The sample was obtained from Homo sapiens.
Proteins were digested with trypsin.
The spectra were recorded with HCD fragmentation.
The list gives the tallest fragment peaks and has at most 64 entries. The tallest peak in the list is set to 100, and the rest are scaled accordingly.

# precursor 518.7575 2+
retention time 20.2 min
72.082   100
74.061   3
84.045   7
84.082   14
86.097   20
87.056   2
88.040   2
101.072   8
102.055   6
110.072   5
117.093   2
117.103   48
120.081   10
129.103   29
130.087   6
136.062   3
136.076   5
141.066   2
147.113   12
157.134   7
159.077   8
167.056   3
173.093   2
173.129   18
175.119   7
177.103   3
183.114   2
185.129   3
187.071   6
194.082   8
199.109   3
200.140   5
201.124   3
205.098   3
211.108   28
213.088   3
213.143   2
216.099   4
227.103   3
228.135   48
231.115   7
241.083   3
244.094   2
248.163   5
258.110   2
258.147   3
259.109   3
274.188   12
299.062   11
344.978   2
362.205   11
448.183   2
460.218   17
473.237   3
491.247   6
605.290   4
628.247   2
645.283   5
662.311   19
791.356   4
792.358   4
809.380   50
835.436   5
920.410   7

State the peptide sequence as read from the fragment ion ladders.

For precursor m/z 518.7575 and charge 2+: neutral mass 1035.500 Da.

Here is the y series, read from the C-terminus and starting from water plus a proton (19.018):
y1 147.113: +128.095 = K
y2 248.163: +101.050 = T
y3 362.205: +114.042 = N
y4 491.247: +129.042 = E
y5 605.290: +114.043 = N
y6 662.311: +57.021 = G
y7 809.380: +147.069 = F
Taking the last y ion from MH+ leaves 227.13 = a gap that could be A + R, or L/I + N, or Q + V

The steps fix (227.13 Da)FGNENTK, where a mass stands for residues that they leave open.

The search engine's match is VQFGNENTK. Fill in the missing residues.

The gap of 227.13 is VQ, calculated 227.127.
Its calculated mass is 1035.499 Da, and the precursor gives 1035.500.

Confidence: 99%
Assignments: imm(V) (72.08), imm(T) (74.06), imm(E-H2O) (84.05), imm(K-NH3) (84.08), imm(N) (87.06), imm(Q) (101.07), imm(E) (102.06), imm(F) (120.08), y1-H2O (129.10), y1-NH3 (130.09), y1 (147.11), FG-CO internal (177.10), a2 (200.14), FG internal (205.10), b2-NH3 (211.11), NT internal (216.10), b2 (228.14), NE internal (244.09), y2 (248.16), y3 (362.21), FGNE internal (448.18), y8-H2O^2 (460.22), y4-H2O (473.24), y4 (491.25), y5 (605.29), y6-NH3 (645.28), y6 (662.31), y7-NH3 (792.36), y7 (809.38), y8-NH3 (920.41)